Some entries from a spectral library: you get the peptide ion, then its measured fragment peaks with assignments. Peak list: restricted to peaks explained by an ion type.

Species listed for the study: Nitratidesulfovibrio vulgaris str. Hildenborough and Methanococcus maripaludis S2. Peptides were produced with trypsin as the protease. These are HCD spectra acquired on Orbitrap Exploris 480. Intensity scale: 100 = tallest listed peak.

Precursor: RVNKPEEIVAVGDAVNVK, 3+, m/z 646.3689
mz:129.103 int:9 (y1-H2O),
mz:147.114 int:8 (y1),
mz:171.113 int:9 (VA internal),
mz:227.104 int:12 (PE internal),
mz:356.145 int:9 (PEE internal),
mz:360.226 int:20 (y3),
mz:362.711 int:8 (b6^2+),
mz:370.222 int:14 (b3),
mz:418.229 int:11 (b7-H2O^2+),
mz:427.232 int:42 (b7^2+),
mz:459.294 int:8 (y4),
mz:474.769 int:14 (b8-H2O^2+),
mz:483.774 int:65 (b8^2+),
mz:498.317 int:19 (b4),
mz:530.332 int:21 (y5),
mz:533.308 int:38 (b9^2+),
mz:568.827 int:34 (b10^2+),
mz:618.361 int:11 (b11^2+),
mz:702.381 int:95 (y7),
mz:739.904 int:11 (b14^2+),
mz:801.450 int:57 (y8),
mz:853.456 int:23 (b7),
mz:872.487 int:100 (y9),
mz:966.543 int:11 (b8),
mz:971.556 int:51 (y10),
mz:1136.643 int:7 (b10)
How sure: 0.99